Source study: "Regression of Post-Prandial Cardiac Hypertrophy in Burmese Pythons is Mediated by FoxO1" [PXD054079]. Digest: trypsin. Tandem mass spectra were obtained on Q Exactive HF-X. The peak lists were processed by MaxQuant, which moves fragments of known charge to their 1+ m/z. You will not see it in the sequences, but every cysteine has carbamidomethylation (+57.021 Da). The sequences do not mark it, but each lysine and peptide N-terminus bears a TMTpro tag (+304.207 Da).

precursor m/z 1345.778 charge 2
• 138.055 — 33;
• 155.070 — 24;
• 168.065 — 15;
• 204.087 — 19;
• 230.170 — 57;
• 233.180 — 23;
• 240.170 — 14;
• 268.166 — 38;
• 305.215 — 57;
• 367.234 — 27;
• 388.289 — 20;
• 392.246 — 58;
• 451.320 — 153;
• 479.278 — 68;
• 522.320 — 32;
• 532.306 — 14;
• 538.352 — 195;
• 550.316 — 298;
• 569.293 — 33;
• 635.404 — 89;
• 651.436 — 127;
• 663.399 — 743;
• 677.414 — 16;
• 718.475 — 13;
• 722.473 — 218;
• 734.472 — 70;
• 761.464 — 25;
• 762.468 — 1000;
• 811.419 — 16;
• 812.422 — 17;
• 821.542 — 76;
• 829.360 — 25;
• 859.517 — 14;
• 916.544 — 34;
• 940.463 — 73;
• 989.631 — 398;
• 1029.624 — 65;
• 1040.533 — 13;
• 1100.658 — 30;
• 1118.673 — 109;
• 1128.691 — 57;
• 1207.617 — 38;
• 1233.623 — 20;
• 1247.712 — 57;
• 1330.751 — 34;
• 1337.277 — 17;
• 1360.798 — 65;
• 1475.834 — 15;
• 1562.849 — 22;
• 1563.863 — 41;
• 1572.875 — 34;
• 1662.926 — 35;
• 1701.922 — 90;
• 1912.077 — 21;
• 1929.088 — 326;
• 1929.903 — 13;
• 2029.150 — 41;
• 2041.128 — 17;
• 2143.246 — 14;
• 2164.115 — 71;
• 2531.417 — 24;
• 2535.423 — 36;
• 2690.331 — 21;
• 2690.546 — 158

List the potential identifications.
{"SSAIVPGIVSDLEEPAVALSK": "high"}

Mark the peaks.
451.32: y1, 538.35: y2, 651.44: y3, 722.47: y4, 821.54: y5, 989.63: y7, 1118.67: y8, 1247.71: y9, 1360.80: y10, 1475.83: y11, 1562.85: y12, 1929.09: y16, 392.25: b1, 479.28: b2, 550.32: b3, 663.40: b4, 762.47: b5, 859.52: b6, 916.54: b7, 1029.62: b8, 1128.69: b9, 1330.75: b11, 1572.88: b13, 1701.92: b14, 1100.66: y8-H2O, 532.31: b3-H2O, 522.32: a3, 635.40: a4, 734.47: a5, 2690.55: prec, 268.17: internal PGI, 367.23: internal IVPG, 569.29: internal PGIVSD, 305.22: whole tag, 1563.86: y12 13C

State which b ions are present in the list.
b1, b2, b3, b4, b5, b6, b7, b8, b9, b11, b13 and b14.

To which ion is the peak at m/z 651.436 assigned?
m/z 651.436 is identified as y3, representing the last 3 residues (LSK), charge 1+.